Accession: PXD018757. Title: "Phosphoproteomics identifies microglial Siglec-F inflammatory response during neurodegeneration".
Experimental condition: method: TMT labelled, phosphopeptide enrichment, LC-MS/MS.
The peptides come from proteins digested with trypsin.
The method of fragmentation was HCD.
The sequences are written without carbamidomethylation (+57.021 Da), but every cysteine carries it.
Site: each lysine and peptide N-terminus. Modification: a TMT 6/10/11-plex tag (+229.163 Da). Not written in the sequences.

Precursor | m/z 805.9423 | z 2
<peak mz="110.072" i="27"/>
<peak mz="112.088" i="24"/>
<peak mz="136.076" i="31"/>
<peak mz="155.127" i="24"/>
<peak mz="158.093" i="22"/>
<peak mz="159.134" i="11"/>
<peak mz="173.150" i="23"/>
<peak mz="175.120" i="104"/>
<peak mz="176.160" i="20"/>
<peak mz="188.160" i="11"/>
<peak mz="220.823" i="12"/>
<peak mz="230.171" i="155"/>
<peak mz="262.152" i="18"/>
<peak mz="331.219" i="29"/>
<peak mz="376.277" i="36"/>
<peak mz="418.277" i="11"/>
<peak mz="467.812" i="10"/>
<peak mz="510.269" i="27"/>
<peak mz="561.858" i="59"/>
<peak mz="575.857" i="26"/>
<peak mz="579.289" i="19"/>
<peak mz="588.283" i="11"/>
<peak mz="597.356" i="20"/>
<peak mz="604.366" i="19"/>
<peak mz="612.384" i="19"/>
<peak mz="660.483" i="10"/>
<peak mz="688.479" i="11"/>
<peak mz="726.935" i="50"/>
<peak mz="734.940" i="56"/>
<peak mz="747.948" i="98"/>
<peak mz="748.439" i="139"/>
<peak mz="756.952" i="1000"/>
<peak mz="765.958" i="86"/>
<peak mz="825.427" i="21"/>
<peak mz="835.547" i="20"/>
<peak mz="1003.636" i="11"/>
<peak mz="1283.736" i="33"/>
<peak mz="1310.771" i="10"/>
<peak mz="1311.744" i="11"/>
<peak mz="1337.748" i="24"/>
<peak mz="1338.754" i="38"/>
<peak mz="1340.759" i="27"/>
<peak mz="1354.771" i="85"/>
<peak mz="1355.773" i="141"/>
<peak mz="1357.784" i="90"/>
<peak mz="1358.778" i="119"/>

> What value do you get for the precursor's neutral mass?
In daltons, 1609.870, from (m/z − 1.00728) × 2.

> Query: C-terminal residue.
Arginine, symbol R.

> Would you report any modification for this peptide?
Yes, it carries phosphorylation on S5.

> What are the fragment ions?
175.120 (y1 +R), 262.152 (y2 +S), 510.269 (y4 +FT), 331.219 (b1 +T), 688.479 (b2 +K), 835.547 (b3 +F), 467.812 (b4++ +V), 158.093 (y1-NH3), 579.289 (y5-H3PO4), 825.427 (y7-H3PO4), 1003.636 (b5-H3PO4), 575.857 (b6-H3PO4++), 660.483 (a2), 756.952 (parent-H3PO4++), 112.088 (immonium R-NH3), 230.171 (tag ion)

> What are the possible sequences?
{"TKFVS[+79.9663]FTSR": 0.99}